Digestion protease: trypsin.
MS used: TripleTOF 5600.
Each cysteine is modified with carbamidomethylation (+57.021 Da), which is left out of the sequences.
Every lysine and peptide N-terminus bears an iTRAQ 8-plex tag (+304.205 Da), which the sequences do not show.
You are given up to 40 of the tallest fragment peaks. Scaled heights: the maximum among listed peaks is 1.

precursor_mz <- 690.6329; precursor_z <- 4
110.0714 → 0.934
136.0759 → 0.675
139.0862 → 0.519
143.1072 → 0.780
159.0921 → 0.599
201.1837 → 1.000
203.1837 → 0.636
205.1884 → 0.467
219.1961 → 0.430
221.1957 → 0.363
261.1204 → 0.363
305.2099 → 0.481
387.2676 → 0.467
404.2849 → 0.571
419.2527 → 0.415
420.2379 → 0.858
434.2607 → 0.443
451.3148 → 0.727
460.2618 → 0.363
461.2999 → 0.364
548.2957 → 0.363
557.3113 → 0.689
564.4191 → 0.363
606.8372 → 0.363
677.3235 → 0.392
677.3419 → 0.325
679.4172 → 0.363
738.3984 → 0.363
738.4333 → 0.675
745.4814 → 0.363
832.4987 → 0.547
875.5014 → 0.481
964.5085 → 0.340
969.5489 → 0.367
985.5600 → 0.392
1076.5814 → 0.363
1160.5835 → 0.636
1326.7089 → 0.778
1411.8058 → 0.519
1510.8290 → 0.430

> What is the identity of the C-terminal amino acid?
K, lysine.

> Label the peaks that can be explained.
451.3148 y1 +K, 679.4172 y3 +DL, 964.5085 y14^2, 404.2849 b1 +V, 745.4814 b4 +IEV, 832.4987 b5 +S, 969.5489 b6 +H, 606.8372 b8^2 +WG, 1326.7089 b9 +N, 1510.8290 b11 +IA, 875.5014 y5-17, 110.0714 immonium H, 159.0921 immonium W, 305.2099 cleaved tag

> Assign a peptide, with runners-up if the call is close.
VIEVSHWGNIAVEENVDLK, probability 0.99

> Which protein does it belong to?
Dolichyl-diphosphooligosaccharide--protein glycosyltransferase subunit 1 (RPN1, A0ABI7X044), residues 233 to 251.

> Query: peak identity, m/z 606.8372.
m/z 606.8372 corresponds to b8^2, i.e. the first 8 residues (VIEVSHWG), charge 2+.

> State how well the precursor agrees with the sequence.
Expected m/z 690.6352; deviation -3.3 ppm.

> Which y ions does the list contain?
y1, y3 and y14.